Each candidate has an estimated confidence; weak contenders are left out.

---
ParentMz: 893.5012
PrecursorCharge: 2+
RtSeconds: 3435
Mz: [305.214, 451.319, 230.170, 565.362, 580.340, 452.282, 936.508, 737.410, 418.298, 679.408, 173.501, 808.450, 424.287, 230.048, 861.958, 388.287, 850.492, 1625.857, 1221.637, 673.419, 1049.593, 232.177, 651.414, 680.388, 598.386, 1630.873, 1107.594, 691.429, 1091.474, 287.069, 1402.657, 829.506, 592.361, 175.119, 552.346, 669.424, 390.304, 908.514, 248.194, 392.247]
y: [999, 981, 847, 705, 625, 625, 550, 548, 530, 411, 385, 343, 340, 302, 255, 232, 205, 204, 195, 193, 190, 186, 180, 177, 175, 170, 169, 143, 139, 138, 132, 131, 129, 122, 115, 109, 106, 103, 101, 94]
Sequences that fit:
#1 (+304.21)-FQVEQIGDNK(+304.21) (near certain)
PTMs: a TMTpro tag on the N-terminus and a TMTpro tag on K10; Matched intensity: 61%; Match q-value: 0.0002
Fragment assignments: 305.214 (tag ion), 424.287 (a1), 451.319 (y1), 452.282 (b1), 552.346 (a2), 565.362 (y2), 580.340 (b2), 651.414 (a3), 679.408 (b3), 680.388 (y3), 737.410 (y4), 808.450 (b4), 850.492 (y5), 908.514 (a5), 936.508 (b5), 1049.593 (b6), 1107.594 (y7), 1221.637 (b8)

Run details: Species sampled: Rattus norvegicus. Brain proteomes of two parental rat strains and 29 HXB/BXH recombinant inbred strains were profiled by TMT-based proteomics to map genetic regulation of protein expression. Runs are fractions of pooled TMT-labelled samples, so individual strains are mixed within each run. Sample details: material: whole brain. The protein sample was treated with trypsin for digestion. Run on Orbitrap Fusion, fragmented with HCD.